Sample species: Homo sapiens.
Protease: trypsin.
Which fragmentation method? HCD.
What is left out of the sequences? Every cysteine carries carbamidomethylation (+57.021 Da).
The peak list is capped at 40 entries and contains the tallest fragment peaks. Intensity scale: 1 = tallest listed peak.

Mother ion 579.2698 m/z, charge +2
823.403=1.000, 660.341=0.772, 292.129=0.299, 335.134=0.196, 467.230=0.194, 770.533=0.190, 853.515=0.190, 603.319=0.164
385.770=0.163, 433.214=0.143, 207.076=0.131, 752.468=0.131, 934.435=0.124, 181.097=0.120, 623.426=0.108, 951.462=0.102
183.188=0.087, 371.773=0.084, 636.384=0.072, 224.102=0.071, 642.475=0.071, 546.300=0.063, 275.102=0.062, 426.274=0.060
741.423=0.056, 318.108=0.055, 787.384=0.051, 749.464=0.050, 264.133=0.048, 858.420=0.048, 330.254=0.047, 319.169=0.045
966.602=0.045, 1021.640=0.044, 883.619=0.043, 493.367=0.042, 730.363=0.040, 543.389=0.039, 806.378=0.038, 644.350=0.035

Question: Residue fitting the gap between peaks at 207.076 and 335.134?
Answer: The peaks are 128.058 apart, matching glutamine (Q) with residue mass 128.059.

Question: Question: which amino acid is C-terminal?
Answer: R, that is, arginine.

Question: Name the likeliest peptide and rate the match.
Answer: (+43.01)-YQYGGLNSGR, 99%

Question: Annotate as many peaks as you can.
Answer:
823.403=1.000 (y8), 660.341=0.772 (y7), 292.129=0.299 (internal-QY), 335.134=0.196 (b2), 467.230=0.194 (y9-H2O^2+), 770.533=0.190 (n/a), 853.515=0.190 (n/a), 603.319=0.164 (y6)
385.770=0.163 (n/a), 433.214=0.143 (y4), 207.076=0.131 (b1), 752.468=0.131 (n/a), 934.435=0.124 (y9-NH3), 181.097=0.120 (n/a), 623.426=0.108 (n/a), 951.462=0.102 (y9)
183.188=0.087 (n/a), 371.773=0.084 (n/a), 636.384=0.072 (n/a), 224.102=0.071 (n/a), 642.475=0.071 (n/a), 546.300=0.063 (y5), 275.102=0.062 (n/a), 426.274=0.060 (n/a)
741.423=0.056 (n/a), 318.108=0.055 (b2-NH3), 787.384=0.051 (n/a), 749.464=0.050 (n/a), 264.133=0.048 (internal-QY-CO), 858.420=0.048 (n/a), 330.254=0.047 (n/a), 319.169=0.045 (y3)
966.602=0.045 (n/a), 1021.640=0.044 (n/a), 883.619=0.043 (n/a), 493.367=0.042 (n/a), 730.363=0.040 (n/a), 543.389=0.039 (n/a), 806.378=0.038 (y8-NH3), 644.350=0.035 (n/a)

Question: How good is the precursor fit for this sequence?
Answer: m/z calculated: 579.2703. Resulting error: -0.9 ppm.

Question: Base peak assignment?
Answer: The ion y8 accounts for m/z 823.403: the last 8 residues (YGGLNSGR), charge 1+.

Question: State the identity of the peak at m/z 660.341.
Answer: Ion y7 is the peak at m/z 660.341: the last 7 residues (GGLNSGR), charge 1+.

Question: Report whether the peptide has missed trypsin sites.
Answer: None present.